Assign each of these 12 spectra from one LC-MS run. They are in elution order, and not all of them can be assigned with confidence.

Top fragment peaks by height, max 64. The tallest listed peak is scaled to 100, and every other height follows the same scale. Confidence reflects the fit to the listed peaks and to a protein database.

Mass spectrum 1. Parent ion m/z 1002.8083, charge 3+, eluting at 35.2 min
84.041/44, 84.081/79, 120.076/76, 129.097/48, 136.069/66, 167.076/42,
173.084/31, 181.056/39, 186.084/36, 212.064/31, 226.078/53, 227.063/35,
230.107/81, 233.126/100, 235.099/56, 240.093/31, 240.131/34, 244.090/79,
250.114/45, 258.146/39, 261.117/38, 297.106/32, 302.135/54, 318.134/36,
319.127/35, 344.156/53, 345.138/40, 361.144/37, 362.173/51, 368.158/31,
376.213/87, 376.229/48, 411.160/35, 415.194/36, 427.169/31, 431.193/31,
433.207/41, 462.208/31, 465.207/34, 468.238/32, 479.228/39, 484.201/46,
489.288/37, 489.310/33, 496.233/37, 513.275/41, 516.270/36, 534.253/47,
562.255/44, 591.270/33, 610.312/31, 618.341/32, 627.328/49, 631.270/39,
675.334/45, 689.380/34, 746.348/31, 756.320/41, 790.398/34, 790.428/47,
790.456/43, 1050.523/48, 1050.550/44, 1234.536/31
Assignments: 376.213 (y3 +TQK), 489.310 (y4 +I), 618.341 (y5 +E), 689.380 (y6 +A), 790.428 (y7 +T), 1050.550 (y9 +PY), 513.275 (b5), 627.328 (b6 +N), 790.398 (b7 +Y), 258.146 (y2-NH3), 468.238 (y8-H2O^2), 84.081 (imm(K-NH3))
Candidate: KANAQNYTTQDFEENNSPYTAEITQK via the M+1 peak
Assignment confidence: 75%
Could also be: KANAQNYTTQDFEEN(+0.98)NSPYTAEITQK, probability 5%
Deamidation and a 13C precursor both add about 1 Da.
Neutral mass: 3005.403 Da (M+1 peak)

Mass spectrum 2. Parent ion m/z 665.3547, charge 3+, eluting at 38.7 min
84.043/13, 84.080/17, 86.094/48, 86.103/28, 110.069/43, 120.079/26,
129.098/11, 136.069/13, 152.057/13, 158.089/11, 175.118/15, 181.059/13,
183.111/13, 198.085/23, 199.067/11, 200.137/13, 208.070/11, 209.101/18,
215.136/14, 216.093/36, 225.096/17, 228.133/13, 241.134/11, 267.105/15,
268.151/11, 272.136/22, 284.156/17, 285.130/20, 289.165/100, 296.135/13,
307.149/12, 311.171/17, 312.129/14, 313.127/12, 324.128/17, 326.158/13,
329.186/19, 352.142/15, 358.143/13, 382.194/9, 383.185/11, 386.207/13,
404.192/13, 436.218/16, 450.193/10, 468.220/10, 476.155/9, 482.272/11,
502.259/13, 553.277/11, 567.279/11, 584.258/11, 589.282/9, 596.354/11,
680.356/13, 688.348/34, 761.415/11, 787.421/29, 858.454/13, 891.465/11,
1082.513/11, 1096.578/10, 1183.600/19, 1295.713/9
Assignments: 175.118 (y1 +R), 289.165 (y2 +N), 404.192 (y3 +N(+0.98)), 688.348 (y6 +GVQ), 787.421 (y7 +V), 858.454 (y8 +A), 1183.600 (y11 +TSH), 228.133 (b2 +IN), 329.186 (b3 +T), 272.136 (y2-NH3), 311.171 (b3-H2O), 200.137 (a2), 358.143 (QN(+0.98)N internal), 86.094 (imm(L/I)), 110.069 (imm(H))
Candidate: INTNIAALTSHAVGVQN(+0.98)NR
Assignment confidence: 98%
Calculated mass: 1993.0341 Da | Explained intensity: 38% | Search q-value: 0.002 | Species: Helicobacter pylori | Neutral mass: 1993.042 Da

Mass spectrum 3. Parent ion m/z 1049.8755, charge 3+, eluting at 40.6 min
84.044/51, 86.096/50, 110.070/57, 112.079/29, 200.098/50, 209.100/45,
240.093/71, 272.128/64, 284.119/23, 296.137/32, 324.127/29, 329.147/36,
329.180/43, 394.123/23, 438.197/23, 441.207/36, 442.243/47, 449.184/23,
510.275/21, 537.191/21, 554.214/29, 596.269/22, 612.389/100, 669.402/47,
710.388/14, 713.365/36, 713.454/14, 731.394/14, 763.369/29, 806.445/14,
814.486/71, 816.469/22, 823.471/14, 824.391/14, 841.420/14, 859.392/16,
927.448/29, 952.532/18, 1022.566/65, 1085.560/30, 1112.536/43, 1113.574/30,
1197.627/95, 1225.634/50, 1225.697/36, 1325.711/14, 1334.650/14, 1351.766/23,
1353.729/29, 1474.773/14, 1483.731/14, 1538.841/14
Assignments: 612.389 (y5), 814.486 (y7 +TT), 1351.766 (y12), 1474.773 (y26^2), 329.147 (b3 +AQE), 1353.729 (b12), 84.044 (imm(E-H2O)), 86.096 (imm(L/I)), 110.070 (imm(H))
Candidate: AQEVAREEKAIQQEN(+0.98)ATIDAHTTPLINR
Assignment confidence: 55%
Could also be: AQEVAREEKAIQQ(+0.98)ENATIDAHTTPLINR, probability 15%; AQEVAREEKAIQQENATIDAHTTPLINR via the M+1 peak, probability 10%
Deamidation and a 13C precursor both add about 1 Da.
Neutral mass: 3146.605 Da

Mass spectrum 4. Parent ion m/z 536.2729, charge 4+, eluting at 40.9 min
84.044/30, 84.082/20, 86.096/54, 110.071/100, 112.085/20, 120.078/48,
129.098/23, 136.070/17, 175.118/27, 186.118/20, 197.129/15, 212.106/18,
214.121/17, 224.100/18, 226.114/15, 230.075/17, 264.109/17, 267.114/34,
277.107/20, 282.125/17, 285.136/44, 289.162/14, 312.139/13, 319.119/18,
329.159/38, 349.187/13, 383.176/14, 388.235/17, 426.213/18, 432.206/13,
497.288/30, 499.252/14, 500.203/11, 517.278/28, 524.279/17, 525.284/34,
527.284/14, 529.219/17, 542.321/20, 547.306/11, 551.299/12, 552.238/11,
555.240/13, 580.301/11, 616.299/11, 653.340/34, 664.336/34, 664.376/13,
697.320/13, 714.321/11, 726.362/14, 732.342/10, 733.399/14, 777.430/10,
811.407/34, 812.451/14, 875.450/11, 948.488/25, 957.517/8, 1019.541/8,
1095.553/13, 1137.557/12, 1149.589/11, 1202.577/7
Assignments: 175.118 (y1 +R), 289.162 (y2 +N), 388.235 (y3 +V), 517.278 (y4 +E), 664.336 (y5 +F), 811.407 (y6 +F), 948.488 (y7 +H), 1095.553 (y8 +F), 329.159 (b3 +GDR), 426.213 (b4 +P), 525.284 (b5 +V), 653.340 (b6 +Q), 524.279 (b10^2), 312.139 (b3-NH3), 497.288 (a5), 432.206 (FHF internal), 84.044 (imm(E-H2O)), 86.096 (imm(L/I)), 110.071 (imm(H)), 120.078 (imm(F))
Candidate: GDRPVQIGSHFHFFEVNR
Assignment confidence: 99%
Calculated mass: 2141.0555 Da | Explained intensity: 48% | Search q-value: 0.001 | Species: Helicobacter pylori | Neutral mass: 2141.062 Da

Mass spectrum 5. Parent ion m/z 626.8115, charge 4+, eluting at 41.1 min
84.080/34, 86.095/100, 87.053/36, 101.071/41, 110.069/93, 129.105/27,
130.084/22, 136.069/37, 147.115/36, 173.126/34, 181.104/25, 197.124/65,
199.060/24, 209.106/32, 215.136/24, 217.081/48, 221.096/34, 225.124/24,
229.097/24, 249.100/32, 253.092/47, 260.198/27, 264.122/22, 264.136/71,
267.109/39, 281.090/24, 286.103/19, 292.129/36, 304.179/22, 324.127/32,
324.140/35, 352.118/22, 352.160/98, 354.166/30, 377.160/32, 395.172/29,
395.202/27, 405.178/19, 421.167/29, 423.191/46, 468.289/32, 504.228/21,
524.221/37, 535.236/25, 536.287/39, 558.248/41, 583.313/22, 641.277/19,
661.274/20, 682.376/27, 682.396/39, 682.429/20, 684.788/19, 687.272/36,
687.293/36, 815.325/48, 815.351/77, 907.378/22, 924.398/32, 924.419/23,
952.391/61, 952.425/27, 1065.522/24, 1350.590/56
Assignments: 147.115 (y1 +K), 260.198 (y2 +I), 468.289 (y4 +HA), 583.313 (y5 +D), 682.396 (y6 +V), 292.129 (b2 +(+57.02)-AY), 421.167 (b3 +E), 687.272 (b5 +HE), 815.325 (b6 +Q), 952.391 (b7 +H), 641.277 (b10^2 +ISE), 684.788 (b11^2 +S), 130.084 (y1-NH3), 1350.590 (b11-H2O), 101.071 (a1), 264.136 (a2), 924.398 (a7), 324.127 (DHA internal), 352.160 (VDH internal), 84.080 (imm(K-NH3)), 86.095 (imm(L/I)), 110.069 (imm(H))
Candidate: (+57.02)-AYEHEQHISESINNIVDHAIK
Assignment confidence: 75%
Neutral mass: 2503.217 Da

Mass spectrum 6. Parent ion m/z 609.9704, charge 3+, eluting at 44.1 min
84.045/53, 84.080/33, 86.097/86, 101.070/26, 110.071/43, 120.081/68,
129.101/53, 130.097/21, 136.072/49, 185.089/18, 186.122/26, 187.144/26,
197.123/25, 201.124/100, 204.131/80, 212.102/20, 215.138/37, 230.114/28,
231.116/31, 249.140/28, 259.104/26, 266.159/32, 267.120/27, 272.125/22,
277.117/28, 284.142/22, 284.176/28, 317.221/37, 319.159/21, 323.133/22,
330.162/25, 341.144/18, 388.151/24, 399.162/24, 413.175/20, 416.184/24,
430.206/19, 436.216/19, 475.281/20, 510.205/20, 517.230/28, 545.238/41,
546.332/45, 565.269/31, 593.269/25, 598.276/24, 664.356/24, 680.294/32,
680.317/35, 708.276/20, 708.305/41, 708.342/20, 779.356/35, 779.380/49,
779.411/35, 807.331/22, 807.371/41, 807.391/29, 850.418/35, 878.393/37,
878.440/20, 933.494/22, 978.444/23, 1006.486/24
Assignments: -
Candidate: unassigned
Neutral mass: 1826.889 Da

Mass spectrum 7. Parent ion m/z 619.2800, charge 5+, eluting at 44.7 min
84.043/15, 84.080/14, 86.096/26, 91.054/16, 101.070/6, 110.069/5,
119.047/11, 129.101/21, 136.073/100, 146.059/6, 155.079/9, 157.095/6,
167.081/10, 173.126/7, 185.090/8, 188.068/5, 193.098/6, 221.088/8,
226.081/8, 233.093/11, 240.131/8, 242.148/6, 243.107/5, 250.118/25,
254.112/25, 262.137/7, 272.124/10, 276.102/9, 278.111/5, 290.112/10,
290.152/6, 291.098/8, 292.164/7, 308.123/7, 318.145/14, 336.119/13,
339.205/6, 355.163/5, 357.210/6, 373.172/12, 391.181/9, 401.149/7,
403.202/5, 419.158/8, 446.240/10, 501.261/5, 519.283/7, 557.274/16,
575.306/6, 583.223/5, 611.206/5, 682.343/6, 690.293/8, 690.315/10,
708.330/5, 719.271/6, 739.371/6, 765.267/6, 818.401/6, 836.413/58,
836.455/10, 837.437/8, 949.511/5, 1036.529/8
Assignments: 262.137 (y2 +DK), 391.181 (y3 +E), 519.283 (y4 +K), 682.343 (y5 +Y), 739.371 (y6 +G), 836.413 (y7 +P), 949.511 (y8 +L), 1036.529 (y9 +S), 336.119 (b3 +DGY), 611.206 (b5 +M(+15.99)Q), 129.101 (y1-H2O), 373.172 (y3-H2O), 501.261 (y4-H2O), 818.401 (y7-H2O), 419.158 (b4-CH4SO), 308.123 (a3), 254.112 (PSS-H2O internal), 272.124 (PSS internal), 318.145 (PGY internal), 446.240 (PGYK internal), 84.080 (imm(K-NH3)), 86.096 (imm(L/I)), 101.070 (imm(Q)), 136.073 (imm(Y))
Candidate: DGYM(+15.99)QN(+0.98)GYYGSLQNYTPSSLPGYKEDK
Assignment confidence: 40%
Could also be: DGYM(+15.99)QNGYYGSLQNYTPSSLPGYKEDK via the M+1 peak, probability 35%; DGYM(+15.99)QNGYYGSLQN(+0.98)YTPSSLPGYKEDK, probability 10%
Deamidation and a 13C precursor both add about 1 Da.
Species: Helicobacter pylori | Neutral mass: 3091.364 Da

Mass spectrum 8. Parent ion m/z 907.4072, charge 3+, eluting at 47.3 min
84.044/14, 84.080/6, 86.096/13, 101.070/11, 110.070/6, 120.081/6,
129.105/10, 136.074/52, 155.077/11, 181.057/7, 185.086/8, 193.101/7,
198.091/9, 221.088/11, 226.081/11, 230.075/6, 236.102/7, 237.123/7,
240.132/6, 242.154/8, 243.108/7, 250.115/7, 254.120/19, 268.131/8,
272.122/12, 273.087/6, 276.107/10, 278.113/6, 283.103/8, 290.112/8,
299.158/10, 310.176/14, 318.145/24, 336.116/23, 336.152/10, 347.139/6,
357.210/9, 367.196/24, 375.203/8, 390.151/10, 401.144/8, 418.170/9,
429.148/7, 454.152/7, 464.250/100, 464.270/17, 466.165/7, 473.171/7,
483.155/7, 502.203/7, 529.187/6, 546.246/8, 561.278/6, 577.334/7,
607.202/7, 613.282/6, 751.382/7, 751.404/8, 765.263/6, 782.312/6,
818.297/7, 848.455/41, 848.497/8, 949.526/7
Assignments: 310.176 (y2 +YK), 367.196 (y3 +G), 464.250 (y4 +P), 577.334 (y5 +L), 751.404 (y7 +SS), 848.455 (y8 +P), 336.116 (b3 +DGY), 483.155 (b4 +M(+15.99)), 272.122 (PSS internal), 318.145 (PGY internal), 84.044 (imm(Q-NH3)), 84.080 (imm(K-NH3)), 86.096 (imm(L/I)), 101.070 (imm(Q)), 136.074 (imm(Y))
Candidate: DGYM(+15.99)QNGYYGSLQNYTPSSLPGYK via the M+1 peak
Assignment confidence: 40%
Could also be: DGYM(+15.99)QN(+0.98)GYYGSLQNYTPSSLPGYK, probability 30%; DGYM(+15.99)QNGYYGSLQN(+0.98)YTPSSLPGYK, probability 10%
Deamidation and a 13C precursor both add about 1 Da.
Species: Helicobacter pylori | Neutral mass: 2719.200 Da (M+1 peak)

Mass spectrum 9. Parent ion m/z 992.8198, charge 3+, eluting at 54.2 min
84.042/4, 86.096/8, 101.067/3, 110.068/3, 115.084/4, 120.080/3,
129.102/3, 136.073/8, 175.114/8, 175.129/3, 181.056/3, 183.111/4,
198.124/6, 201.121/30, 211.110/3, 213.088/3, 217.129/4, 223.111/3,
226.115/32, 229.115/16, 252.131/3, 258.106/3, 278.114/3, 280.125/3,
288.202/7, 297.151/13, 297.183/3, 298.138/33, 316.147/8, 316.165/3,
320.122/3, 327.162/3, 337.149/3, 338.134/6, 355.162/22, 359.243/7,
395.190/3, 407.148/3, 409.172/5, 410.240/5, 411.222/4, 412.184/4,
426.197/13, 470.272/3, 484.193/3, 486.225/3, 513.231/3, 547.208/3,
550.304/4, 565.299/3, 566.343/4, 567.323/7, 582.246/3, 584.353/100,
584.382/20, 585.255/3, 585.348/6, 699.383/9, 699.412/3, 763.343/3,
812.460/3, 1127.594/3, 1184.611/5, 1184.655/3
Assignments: 288.202 (y2 +LR), 359.243 (y3 +A), 584.353 (y5 +PQ), 699.383 (y6 +D), 812.460 (y7 +I), 1127.594 (y10 +SNN), 1184.611 (y11 +G), 229.115 (b2 +DL), 316.147 (b3 +S), 470.272 (y4-NH3), 567.323 (y5-NH3), 211.110 (b2-H2O), 298.138 (b3-H2O), 411.222 (b4-H2O), 201.121 (a2), 213.088 (DP internal), 278.114 (NY internal), 337.149 (PQE-H2O internal), 355.162 (PQE internal), 410.240 (PQAL internal), 412.184 (DPQA internal), 426.197 (PQEA internal), 513.231 (PQEAS internal), 86.096 (imm(L/I))
Candidate: DLSLPQEASNYLASSQSGSNNIDPQALR via the M+1 peak
Assignment confidence: 65%
Could also be: DLSLPQEASN(+0.98)YLASSQSGSNNIDPQALR, probability 15%
Deamidation and a 13C precursor both add about 1 Da.
Species: Helicobacter pylori | Neutral mass: 2975.438 Da (M+1 peak)

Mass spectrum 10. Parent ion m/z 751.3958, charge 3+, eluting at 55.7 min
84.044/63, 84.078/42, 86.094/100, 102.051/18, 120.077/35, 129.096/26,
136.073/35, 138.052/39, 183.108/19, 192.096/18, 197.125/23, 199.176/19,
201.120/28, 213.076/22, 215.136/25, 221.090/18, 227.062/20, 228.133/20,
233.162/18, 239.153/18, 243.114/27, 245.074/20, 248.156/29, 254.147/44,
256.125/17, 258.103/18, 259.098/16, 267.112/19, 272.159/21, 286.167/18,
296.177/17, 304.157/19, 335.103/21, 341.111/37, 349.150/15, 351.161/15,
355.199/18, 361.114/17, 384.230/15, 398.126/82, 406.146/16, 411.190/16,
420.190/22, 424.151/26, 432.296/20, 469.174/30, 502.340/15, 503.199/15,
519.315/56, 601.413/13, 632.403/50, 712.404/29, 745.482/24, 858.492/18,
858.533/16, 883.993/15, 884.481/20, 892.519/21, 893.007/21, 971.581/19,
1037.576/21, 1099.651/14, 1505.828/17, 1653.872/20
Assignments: 502.340 (y4), 601.413 (y5 +V), 858.492 (y8 +GEA), 971.581 (y9 +I), 1099.651 (y10 +Q), 1505.828 (y14), 245.074 (b2 +ED), 341.111 (b3-H2O), 398.126 (b4-H2O), 469.174 (b5-H2O), 349.150 (GYQ internal), 84.044 (imm(E-H2O)), 86.094 (imm(L/I)), 136.073 (imm(Y))
Candidate: EDNGAFLSVGYQIGEAVQKVK
Assignment confidence: 90%
Calculated mass: 2251.1485 Da | Explained intensity: 29% | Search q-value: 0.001 | Neutral mass: 2251.166 Da

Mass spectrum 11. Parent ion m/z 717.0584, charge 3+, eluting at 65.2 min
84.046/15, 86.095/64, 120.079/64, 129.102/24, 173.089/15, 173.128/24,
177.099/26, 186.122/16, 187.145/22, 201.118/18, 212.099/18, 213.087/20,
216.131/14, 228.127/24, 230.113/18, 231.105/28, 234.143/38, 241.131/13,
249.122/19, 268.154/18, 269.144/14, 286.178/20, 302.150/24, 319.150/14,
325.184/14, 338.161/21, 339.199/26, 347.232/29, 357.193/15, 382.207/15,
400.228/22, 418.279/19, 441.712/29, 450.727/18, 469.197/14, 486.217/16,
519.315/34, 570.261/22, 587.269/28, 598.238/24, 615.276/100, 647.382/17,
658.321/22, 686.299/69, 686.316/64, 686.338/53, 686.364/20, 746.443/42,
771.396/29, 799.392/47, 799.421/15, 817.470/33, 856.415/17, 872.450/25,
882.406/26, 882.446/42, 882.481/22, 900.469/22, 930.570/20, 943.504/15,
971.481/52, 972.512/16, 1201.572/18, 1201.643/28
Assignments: -
Candidate: no confident match
Neutral mass: 2148.153 Da

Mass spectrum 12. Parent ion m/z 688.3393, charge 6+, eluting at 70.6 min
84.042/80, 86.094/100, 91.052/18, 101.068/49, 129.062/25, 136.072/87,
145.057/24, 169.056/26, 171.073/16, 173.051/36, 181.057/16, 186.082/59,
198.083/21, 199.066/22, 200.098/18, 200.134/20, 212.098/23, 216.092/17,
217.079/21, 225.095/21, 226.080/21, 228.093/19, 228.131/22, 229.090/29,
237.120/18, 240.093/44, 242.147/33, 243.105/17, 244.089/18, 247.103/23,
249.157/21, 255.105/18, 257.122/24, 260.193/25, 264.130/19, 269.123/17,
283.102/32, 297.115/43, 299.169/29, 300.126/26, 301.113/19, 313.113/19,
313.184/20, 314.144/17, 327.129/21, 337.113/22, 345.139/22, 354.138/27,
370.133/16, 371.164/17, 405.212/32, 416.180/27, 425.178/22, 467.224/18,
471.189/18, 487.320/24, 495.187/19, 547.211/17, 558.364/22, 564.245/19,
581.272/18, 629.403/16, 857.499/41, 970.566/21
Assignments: 260.193 (y2 +LK), 487.320 (y4 +NL), 558.364 (y5 +A), 629.403 (y6 +A), 857.499 (y8 +NN), 970.566 (y9 +L), 255.105 (b3-H2O), 471.189 (b6-NH3), 86.094 (imm(L/I))
Candidate: NGTSGASGATGQN(+0.98)GQTYSEQAIQYLQGQQNILNNAANLLK via the M+1 peak
Assignment confidence: 25%
Could also be: N(+0.98)GTSGASGATGQNGQTYSEQAIQYLQGQQNILNNAANLLK via the M+1 peak, probability 15%; NGTSGASGATGQNGQTYSEQAIQYLQGQQN(+0.98)ILNNAANLLK via the M+1 peak, probability 5%
Neutral mass: 4123.992 Da (M+1 peak)

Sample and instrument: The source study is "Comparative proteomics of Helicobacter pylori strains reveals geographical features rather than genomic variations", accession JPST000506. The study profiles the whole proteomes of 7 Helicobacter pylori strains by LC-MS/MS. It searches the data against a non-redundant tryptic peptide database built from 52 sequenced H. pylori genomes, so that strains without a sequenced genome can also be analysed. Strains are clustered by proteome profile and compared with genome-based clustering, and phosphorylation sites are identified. Experimental condition: organism: Helicobacter pylori. Digestion enzyme: trypsin.